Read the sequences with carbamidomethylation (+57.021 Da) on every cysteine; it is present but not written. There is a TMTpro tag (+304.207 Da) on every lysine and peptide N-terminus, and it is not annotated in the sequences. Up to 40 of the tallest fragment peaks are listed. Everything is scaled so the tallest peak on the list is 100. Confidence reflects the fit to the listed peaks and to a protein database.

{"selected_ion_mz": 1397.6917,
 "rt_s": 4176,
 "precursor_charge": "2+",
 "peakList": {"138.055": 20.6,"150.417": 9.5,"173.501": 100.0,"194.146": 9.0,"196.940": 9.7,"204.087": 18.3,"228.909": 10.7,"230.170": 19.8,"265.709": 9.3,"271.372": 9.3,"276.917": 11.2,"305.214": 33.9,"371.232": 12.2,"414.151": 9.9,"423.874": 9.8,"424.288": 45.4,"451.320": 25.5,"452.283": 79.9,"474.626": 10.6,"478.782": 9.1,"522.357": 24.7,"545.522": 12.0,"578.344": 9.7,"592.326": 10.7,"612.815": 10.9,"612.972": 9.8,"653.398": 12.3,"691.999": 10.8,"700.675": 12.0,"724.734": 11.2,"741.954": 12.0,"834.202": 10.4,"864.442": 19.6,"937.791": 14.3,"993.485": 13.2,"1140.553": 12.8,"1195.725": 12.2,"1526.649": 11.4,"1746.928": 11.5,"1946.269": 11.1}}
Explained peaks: y1 = 451.320 | y2 = 522.357 | y3 = 653.398 | b1 = 452.283 | b5 = 864.442 | b6 = 993.485 | b7 = 1140.553 | a1 = 424.288 | cleaved tag = 305.214
Peptide: FPAEDEFPDLSSHNNHMAK
Assignment confidence: probable
Theoretical neutral mass: 2793.3678 Da; Matched intensity: 37%; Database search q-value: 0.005; Protein match: Creatine kinase B-type (Ckb, P07335); Protein's organism: Rattus norvegicus; Order not shown by the fragments: P2-D5, P8-H16

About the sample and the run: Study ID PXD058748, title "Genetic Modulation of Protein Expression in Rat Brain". Material from Rattus norvegicus was analysed. Experimental condition: material: whole brain. Digestion enzyme: trypsin. MS2 spectra: HCD, acquired on Orbitrap Fusion.